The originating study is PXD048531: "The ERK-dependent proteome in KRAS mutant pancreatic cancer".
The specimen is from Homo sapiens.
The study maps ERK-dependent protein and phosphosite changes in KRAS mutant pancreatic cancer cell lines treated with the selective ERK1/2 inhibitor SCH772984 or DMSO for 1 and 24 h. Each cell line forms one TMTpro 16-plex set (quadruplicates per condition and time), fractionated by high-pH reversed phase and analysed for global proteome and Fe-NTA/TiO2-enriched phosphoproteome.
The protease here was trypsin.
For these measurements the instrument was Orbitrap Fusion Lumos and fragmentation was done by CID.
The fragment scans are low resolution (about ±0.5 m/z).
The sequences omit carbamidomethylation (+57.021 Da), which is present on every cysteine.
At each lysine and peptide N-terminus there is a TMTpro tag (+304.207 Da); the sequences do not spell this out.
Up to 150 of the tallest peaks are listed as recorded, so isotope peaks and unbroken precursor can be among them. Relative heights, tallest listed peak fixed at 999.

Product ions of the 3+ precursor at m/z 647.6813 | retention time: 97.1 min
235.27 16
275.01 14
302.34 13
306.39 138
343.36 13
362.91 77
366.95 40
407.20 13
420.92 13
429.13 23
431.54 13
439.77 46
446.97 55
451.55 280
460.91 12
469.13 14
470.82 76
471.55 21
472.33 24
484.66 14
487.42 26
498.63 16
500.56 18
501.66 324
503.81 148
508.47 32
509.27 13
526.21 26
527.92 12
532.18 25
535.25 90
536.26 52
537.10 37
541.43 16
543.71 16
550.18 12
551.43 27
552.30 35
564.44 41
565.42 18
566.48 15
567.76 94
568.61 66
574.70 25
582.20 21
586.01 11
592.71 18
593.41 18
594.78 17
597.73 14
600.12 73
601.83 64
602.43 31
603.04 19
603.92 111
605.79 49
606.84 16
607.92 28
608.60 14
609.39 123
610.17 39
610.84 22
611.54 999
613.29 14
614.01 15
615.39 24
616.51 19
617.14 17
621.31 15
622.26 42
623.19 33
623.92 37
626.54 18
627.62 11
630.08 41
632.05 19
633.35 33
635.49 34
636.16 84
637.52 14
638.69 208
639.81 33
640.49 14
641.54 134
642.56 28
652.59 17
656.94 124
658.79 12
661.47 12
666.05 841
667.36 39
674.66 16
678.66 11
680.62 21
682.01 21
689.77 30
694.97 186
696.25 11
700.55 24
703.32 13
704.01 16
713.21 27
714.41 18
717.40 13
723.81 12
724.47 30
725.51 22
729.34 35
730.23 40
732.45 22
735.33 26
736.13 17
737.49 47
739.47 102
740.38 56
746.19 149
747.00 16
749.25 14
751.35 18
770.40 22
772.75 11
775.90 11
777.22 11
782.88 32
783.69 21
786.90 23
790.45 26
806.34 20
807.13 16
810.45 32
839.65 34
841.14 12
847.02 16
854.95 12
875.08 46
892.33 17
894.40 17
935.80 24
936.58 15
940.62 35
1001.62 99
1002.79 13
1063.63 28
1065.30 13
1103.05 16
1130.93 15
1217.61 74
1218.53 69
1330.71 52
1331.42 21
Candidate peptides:
- TSFVN(+0.98)FTDICK | fairly high, 85%
Modified residues: deamidation on N5
Monoisotopic mass: 1940.0210 Da
Precursor mass error: +0.5 ppm
Cleavages seen: 6 of 10
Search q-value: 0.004
Protein: Eukaryotic translation initiation factor 2 subunit 2 (EIF2S2, P20042)
Neutral mass: 1940.022 Da
Ions assigned: 306.39 is y2^2+ | 451.55 is y1 | 470.82 is y5^2+ | 501.66 is b6^2+ | 535.25 is y6-H2O^2+ | 609.39 is b8^2+ | 611.54 is y2 | 656.94 is b9-H2O^2+ | 666.05 is b9^2+ | 724.47 is y3 | 739.47 is b4 | 740.38 is b4 isotope | 746.19 is b10^2+ | 839.65 is y4 | 940.62 is y5 | 1001.62 is b6 | 1002.79 is b6 isotope | 1217.61 is b8 | 1218.53 is b8 isotope | 1330.71 is b9